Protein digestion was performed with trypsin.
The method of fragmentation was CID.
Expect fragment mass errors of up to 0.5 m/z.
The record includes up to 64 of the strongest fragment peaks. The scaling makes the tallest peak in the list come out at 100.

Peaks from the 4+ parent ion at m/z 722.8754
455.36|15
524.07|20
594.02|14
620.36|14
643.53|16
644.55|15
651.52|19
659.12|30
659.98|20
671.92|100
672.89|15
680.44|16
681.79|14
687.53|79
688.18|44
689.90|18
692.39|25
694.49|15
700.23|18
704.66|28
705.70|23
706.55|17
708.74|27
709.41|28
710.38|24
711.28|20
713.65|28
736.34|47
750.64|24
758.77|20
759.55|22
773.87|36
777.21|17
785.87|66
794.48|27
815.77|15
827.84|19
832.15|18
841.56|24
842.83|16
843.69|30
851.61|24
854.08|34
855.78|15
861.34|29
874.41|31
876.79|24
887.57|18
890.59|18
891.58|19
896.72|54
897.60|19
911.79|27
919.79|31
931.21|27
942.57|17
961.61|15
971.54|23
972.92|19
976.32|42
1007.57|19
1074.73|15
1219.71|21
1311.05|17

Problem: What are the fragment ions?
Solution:
* 671.92 = y13²⁺
* 785.87 = y15²⁺
* 736.34 = y14²⁺
* 773.87 = b14²⁺
* 854.08 = y24³⁺
* 919.79 = b26³⁺
* 709.41 = b13²⁺
* 971.54 = b18²⁺
* 1219.71 = b11
* 651.52 = y6
* 1311.05 = b25²⁺
* 643.53 = y12²⁺ or y18-H2O³⁺

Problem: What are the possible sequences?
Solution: SLEEGQAVEFEVVEGDR[Label:13C(6)15N(4)]GPQAANVVK[Label:13C(6)15N(2)]L
Reliability: 0.99
Lower-ranked matches: none

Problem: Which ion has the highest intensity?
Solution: The signal at m/z 671.92 corresponds to y13²⁺, namely the last 13 residues (GDRGPQAANVVKL), charge 2+.

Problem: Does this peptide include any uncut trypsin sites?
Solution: Missed sites: 0.

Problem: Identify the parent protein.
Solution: Cold shock protein CspA (cspA, Q7A2R8), residues 40 to 66.